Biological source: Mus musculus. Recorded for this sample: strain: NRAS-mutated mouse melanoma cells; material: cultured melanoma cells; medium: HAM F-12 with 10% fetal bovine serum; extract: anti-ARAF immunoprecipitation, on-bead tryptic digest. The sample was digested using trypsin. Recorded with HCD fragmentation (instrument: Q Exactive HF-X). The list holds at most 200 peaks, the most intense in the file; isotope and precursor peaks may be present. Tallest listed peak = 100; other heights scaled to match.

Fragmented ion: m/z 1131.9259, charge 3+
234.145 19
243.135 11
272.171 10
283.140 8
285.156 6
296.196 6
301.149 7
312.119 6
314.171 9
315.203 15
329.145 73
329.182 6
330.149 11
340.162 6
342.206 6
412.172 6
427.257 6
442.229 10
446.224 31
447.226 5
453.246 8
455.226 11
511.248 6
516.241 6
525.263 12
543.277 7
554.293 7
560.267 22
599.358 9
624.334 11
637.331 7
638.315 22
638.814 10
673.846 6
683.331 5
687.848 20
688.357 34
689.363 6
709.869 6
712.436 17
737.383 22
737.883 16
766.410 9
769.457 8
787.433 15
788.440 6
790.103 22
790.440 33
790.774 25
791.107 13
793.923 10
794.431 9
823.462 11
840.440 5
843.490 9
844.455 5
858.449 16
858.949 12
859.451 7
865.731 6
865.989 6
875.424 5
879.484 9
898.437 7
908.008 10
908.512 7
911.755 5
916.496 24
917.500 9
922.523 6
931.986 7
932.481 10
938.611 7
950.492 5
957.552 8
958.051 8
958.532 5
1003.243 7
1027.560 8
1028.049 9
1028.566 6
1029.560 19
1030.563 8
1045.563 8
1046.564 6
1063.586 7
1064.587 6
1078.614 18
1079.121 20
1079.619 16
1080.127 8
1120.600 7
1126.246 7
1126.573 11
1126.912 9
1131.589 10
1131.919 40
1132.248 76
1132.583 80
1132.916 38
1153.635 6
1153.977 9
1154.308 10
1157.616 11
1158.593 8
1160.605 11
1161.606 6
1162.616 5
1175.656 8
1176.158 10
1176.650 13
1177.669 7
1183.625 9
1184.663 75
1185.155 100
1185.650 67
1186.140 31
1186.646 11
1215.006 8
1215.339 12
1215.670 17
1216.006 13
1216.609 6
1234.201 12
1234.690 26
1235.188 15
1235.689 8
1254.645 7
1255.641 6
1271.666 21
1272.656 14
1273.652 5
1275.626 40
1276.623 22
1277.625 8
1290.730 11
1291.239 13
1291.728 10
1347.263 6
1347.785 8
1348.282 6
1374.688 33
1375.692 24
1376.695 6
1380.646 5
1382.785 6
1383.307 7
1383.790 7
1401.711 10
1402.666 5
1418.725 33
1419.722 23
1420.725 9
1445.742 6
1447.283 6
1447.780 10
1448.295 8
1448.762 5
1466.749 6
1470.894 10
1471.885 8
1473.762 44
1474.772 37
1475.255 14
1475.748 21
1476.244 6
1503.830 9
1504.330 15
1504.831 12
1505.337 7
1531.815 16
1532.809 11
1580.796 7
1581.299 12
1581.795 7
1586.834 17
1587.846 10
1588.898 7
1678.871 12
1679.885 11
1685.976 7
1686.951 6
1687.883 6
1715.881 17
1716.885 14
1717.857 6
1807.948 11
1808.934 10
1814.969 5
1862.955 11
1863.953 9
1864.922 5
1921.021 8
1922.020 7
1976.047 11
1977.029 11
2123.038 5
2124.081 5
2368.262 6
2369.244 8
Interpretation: RVTEILGFEDDVVIEFIFNQLEVKNPDSK 99%
Modified residues: none
Formula: C154H241N37O49
Precursor error: +1.6 ppm
Observed mass: 3392.756 Da
Order not fixed by the main ion series: R1-I5, F8-E9, L21-E22, P26-D27, S28-K29
Peak identities: 234.145 (y2); 446.224 (y4); 560.267 (y5); 688.357 (y6); 787.433 (y7); 1029.560 (y9); 1157.616 (y10); 1271.666 (y11); 1418.725 (y12); 709.869 (y12++); 1531.815 (y13); 766.410 (y13++); 1678.871 (y14); 1807.948 (y15); 1921.021 (y16); 599.358 (b5); 712.436 (b6); 769.457 (b7); 1045.563 (b9); 1160.605 (b10); 1275.626 (b11); 638.315 (b11++); 1374.688 (b12); 687.848 (b12++); 1473.762 (b13); 737.383 (b13++); 1586.834 (b14); 793.923 (b14++); 1715.881 (b15); 858.449 (b15++); 1862.955 (b16); 931.986 (b16++); 1976.047 (b17); 1580.796 (b27++); 1254.645 (y11-NH3); 1401.711 (y12-NH3); 1445.742 (y25-H2O++); 1027.560 (b9-H2O); 1687.883 (a15); 1126.246 (precursor-NH3+++); 1131.919 (precursor+++); 243.135 (int(EI)); 314.171 (int(DVV)); 427.257 (int(DVVI)); 447.226 (int(LGFE)); 455.226 (int(KNPD)); 638.814 (b11++ isotope); 689.363 (y6 isotope); 737.883 (b13++ isotope); 788.440 (y7 isotope); 794.431 (b14++ isotope); 858.949 (b15++ isotope); 859.451 (b15++ 2nd isotope); 932.481 (b16++ isotope); 1028.566 (b9-H2O isotope); 1030.563 (y9 isotope); 1046.564 (b9 isotope); 1126.573 (precursor-NH3+++ isotope); 1126.912 (precursor-NH3+++ 2nd isotope); 1132.248 (precursor+++ isotope); 1132.583 (precursor+++ 2nd isotope); 1132.916 (precursor+++ 3rd isotope); 1161.606 (b10 isotope); 1162.616 (b10 2nd isotope); 1255.641 (y11-NH3 isotope); 1276.623 (b11 isotope); 1277.625 (b11 2nd isotope); 1375.692 (b12 isotope); 1376.695 (b12 2nd isotope); 1419.722 (y12 isotope); 1420.725 (y12 2nd isotope); 1474.772 (b13 isotope); 1532.809 (y13 isotope); 1581.299 (b27++ isotope); 1581.795 (b27++ 2nd isotope); 1587.846 (b14 isotope); 1679.885 (y14 isotope); 1716.885 (b15 isotope); 1863.953 (b16 isotope); 1922.020 (y16 isotope)